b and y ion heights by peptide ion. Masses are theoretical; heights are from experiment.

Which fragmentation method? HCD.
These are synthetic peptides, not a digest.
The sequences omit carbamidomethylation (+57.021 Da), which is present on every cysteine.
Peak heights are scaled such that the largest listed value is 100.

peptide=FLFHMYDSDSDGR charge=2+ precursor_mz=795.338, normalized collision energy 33
175.12 ... 17 y1
232.14 ... 78 y2
261.16 ... 25 b2
347.17 ... 2 y3
408.23 ... 3 b3
434.20 ... 32 y4
545.29 ... 21 b4
549.23 ... 3 y5
591.73 ... 41 y10^2+
636.26 ... 43 y6
665.26 ... 12 y11^2+
676.33 ... 7 b5
751.29 ... 25 y7
839.39 ... 3 b6
914.35 ... 85 y8
954.42 ... 6 b7
1045.39 ... 100 y9
1182.45 ... 38 y10
1329.52 ... 18 y11
1358.54 ... 3 b11

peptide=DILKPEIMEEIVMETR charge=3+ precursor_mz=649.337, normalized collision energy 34
175.12 ... 24 y1
229.12 ... 22 b2
276.17 ... 34 y2
342.20 ... 8 b3
405.21 ... 22 y3
470.30 ... 3 b4
536.25 ... 72 y4
635.32 ... 100 y5
696.39 ... 10 b6
748.40 ... 39 y6
809.48 ... 30 b7
877.44 ... 24 y7
940.52 ... 16 b8
1006.49 ... 20 y8
1069.56 ... 11 b9
1137.53 ... 6 y9
1198.60 ... 24 b10
1311.69 ... 3 b11
1476.71 ... 4 y12

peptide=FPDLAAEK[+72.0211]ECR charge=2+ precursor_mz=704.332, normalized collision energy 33
175.12 ... 96 y1
245.13 ... 100 b2
360.16 ... 80 b3
473.24 ... 16 b4
544.28 ... 13 b5

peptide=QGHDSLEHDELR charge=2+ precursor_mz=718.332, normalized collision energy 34
175.12 ... 100 y1
186.09 ... 6 b2
288.20 ... 74 y2
323.15 ... 9 b3
532.27 ... 20 y4
638.29 ... 26 b6
1261.54 ... 15 b11

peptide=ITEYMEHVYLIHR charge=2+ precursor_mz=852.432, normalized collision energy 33
175.12 ... 100 y1
215.14 ... 34 b2
312.18 ... 48 y2
344.18 ... 17 b3
425.26 ... 22 y3
538.35 ... 25 y4
680.85 ... 31 y10^2+
701.41 ... 98 y5
795.89 ... 17 y12^2+
800.48 ... 54 y6
904.39 ... 22 b7
937.54 ... 92 y7
1066.58 ... 60 y8
1166.52 ... 15 b9
1197.62 ... 44 y9
1360.68 ... 19 y10
1489.73 ... 26 y11

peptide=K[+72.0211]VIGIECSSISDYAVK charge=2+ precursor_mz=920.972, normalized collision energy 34
147.11 ... 25 y1
246.18 ... 10 y2
300.19 ... 100 b2
317.22 ... 14 y3
413.28 ... 33 b3
470.30 ... 26 b4
480.28 ... 35 y4
583.38 ... 5 b5
595.31 ... 12 y5
623.82 ... 12 b11^2+
682.34 ... 44 y6
795.42 ... 11 y7
882.46 ... 18 y8
969.49 ... 30 y9
1428.67 ... 10 y13

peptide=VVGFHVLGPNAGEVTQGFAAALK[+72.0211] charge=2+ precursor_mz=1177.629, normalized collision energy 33
540.29 ... 48 b5
639.36 ... 34 b6
752.45 ... 100 b7
809.47 ... 43 b8
831.93 ... 56 b17^2+
1091.60 ... 50 b11
1148.62 ... 32 b12
1277.66 ... 73 b13
1376.73 ... 89 b14

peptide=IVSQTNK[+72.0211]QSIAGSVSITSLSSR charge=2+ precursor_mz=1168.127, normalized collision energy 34
175.12 ... 16 y1
213.16 ... 11 b2
262.15 ... 8 y2
349.18 ... 20 y3
428.25 ... 6 b4
462.27 ... 8 y4
549.30 ... 19 y5
643.34 ... 5 b6
650.35 ... 38 y6
650.35 ... 38 b12^2+
763.43 ... 7 y7
843.46 ... 12 b7
850.46 ... 40 y8
949.53 ... 9 y9
971.52 ... 5 b8
1036.56 ... 18 y10
1037.55 ... 6 b20^2+
1093.58 ... 63 y11
1164.62 ... 100 y12
1277.71 ... 30 y13
1364.74 ... 65 y14
1492.80 ... 35 y15
1692.91 ... 14 y16
1806.96 ... 17 y17
1908.00 ... 6 y18

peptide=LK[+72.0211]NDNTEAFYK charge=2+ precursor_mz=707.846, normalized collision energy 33
147.11 ... 16 y1
310.18 ... 29 y2
314.21 ... 35 b2
428.25 ... 31 b3
457.24 ... 26 y3
528.28 ... 31 y4
543.28 ... 3 b4
651.30 ... 6 y10^2+
657.32 ... 12 b5
657.32 ... 12 y5
758.37 ... 14 b6
758.37 ... 14 y6
872.41 ... 16 y7
987.44 ... 27 y8
1101.48 ... 100 y9
1301.60 ... 9 y10

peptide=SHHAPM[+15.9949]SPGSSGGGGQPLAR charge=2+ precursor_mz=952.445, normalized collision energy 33
225.10 ... 47 b2
362.16 ... 99 b3
433.19 ... 64 b4
736.35 ... 67 y16^2+
1471.70 ... 100 y16

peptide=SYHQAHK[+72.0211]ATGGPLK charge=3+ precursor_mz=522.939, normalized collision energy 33
147.11 ... 65 y1
251.10 ... 12 b2
260.20 ... 8 y2
357.25 ... 18 y3
362.66 ... 12 b6^2+
388.16 ... 23 b3
414.27 ... 13 y4
422.25 ... 7 y8^2+
462.72 ... 36 b7^2+
471.29 ... 25 y5
490.78 ... 26 y9^2+
498.24 ... 23 b8^2+
516.22 ... 17 b4
526.30 ... 15 y10^2+
548.76 ... 9 b9^2+
572.34 ... 56 y6
577.27 ... 7 b10^2+
587.26 ... 24 b5
590.33 ... 23 y11^2+
605.78 ... 92 b11^2+
643.38 ... 86 y7
654.31 ... 14 b12^2+
658.86 ... 100 y12^2+
724.32 ... 19 b6
740.39 ... 5 y13^2+
843.49 ... 52 y8
924.43 ... 8 b7
980.55 ... 13 y9
995.47 ... 7 b8
1051.59 ... 18 y10
1179.65 ... 4 y11
1210.56 ... 21 b11